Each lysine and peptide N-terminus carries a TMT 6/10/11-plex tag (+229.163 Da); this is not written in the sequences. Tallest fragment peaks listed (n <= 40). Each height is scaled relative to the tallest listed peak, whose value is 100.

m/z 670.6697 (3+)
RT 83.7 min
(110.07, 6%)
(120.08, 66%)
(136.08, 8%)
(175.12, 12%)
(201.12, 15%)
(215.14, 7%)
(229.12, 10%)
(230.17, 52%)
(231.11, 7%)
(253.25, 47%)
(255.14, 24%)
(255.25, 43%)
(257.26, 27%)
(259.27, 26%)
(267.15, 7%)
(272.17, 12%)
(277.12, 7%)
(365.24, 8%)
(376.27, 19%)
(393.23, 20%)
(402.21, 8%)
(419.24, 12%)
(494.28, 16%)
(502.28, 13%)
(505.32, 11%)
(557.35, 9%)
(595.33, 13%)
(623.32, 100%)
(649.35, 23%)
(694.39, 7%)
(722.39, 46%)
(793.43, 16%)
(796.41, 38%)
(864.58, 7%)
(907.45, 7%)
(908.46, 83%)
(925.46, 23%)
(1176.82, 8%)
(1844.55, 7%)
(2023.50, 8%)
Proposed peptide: YTEVADLEFFM(ox)FPR
How sure: 99%
Formula: C92[13C]4H137N18[15N]O26S
Theoretical neutral mass: 2008.9807 Da
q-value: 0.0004
Source protein: glycine--tRNA ligase (KIW84_036266, A0A9D4Y4F8)
Residues: 352-365
Observed mass: 2008.987 Da
Stretches of unproven order: L7-M11
Assigned peaks:
- 120.08: immonium F
- 136.08: immonium Y
- 175.12: y1
- 201.12: int(EV-28)
- 229.12: int(EV)
- 230.17: cleaved tag
- 255.14: y2-17
- 272.17: y2
- 277.12: int(EF)
- 365.24: a1
- 393.23: b1
- 402.21: y3-17
- 419.24: y3
- 494.28: b2
- 502.28: y4-64
- 595.33: a3
- 623.32: b3
- 649.35: y5-64
- 694.39: a4
- 722.39: b4
- 793.43: b5
- 796.41: y6-64
- 908.46: b6
- 925.46: y7-64

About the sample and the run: Sample: Lathyrus oleraceus subsp. oleraceus. Experimental condition: material: seed protein isolate. Proteolysis: trypsin. Measurements were performed with Q Exactive as the instrument.